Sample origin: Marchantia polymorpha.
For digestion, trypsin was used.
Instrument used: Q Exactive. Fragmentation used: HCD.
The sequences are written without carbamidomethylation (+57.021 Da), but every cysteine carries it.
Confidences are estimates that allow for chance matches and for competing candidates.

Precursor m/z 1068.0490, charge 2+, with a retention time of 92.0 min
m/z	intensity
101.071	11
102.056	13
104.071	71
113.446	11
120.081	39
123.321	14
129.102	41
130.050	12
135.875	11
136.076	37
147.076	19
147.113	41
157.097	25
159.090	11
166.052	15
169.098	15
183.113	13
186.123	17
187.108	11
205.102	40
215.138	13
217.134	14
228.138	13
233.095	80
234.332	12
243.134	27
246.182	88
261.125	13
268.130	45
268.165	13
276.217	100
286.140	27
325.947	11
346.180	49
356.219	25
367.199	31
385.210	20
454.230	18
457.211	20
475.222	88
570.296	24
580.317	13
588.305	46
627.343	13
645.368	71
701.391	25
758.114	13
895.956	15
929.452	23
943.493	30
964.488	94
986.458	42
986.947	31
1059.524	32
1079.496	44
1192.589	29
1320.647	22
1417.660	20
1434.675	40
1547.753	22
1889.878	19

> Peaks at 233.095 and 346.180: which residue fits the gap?
Taking the difference yields 113.085, in agreement with leucine or isoleucine (L/I), residue mass 113.084.

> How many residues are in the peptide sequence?
Peptide length = 19 residues.

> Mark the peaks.
147.113 (y1 +K) | 246.182 (y2 +V) | 645.368 (y6) | 964.488 (y9 +GFD) | 1079.496 (y10 +D) | 1192.589 (y11 +L) | 1320.647 (y12 +Q) | 233.095 (b2 +TM) | 346.180 (b3 +L) | 475.222 (b4 +E) | 588.305 (b5 +L) | 701.391 (b6 +L) | 943.493 (b8 +NQ) | 129.102 (y1-18) | 1417.660 (y13-17) | 457.211 (b4-18) | 570.296 (b5-18) | 205.102 (a2) | 1059.524 (precursor-17^2) | 215.138 (int. LE-28) | 243.134 (int. LE) | 286.140 (int. LDG) | 356.219 (int. LEL) | 101.071 (Imm-Q) | 102.056 (Imm-E) | 120.081 (Imm-F)

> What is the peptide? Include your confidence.
TMLELLNQLDGFDARGDVK
Confidence in the match: 99%

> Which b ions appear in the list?
b2, b3, b4, b5, b6 and b8.

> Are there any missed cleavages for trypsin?
1 missed, following R15.